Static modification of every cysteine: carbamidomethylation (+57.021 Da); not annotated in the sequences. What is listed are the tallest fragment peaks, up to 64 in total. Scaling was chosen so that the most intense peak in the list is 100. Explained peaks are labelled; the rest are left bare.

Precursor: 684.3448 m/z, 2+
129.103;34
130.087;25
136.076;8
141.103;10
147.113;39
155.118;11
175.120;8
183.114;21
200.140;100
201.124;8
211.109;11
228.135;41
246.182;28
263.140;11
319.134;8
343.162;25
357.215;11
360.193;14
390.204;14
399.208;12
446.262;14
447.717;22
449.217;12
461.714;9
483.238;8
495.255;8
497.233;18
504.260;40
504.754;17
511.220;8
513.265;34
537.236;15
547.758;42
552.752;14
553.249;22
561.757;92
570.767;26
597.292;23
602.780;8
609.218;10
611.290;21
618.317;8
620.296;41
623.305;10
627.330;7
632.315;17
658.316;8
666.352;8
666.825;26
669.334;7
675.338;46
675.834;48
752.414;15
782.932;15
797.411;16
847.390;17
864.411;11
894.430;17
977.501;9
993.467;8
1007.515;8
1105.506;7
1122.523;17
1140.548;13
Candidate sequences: unknown
Precursor neutral mass: 1366.675 Da

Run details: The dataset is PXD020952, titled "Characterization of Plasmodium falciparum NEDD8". The sample originates from Plasmodium falciparum D10. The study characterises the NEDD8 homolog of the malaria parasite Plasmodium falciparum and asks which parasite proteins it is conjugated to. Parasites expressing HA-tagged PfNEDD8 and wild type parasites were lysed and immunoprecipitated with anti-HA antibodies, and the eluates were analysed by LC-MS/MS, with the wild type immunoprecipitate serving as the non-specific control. Sample conditions: strain: D10; material: asexual erythrocytic stage parasites (saponin-isolated); treatment: anti-HA immunoprecipitation; medium: RPMI1640-albumax in human erythrocytes; time: asynchronous culture; extract: anti-HA immunoprecipitate, in-gel trypsin digest. The proteins were cleaved with trypsin. These are HCD spectra acquired on Q Exactive HF.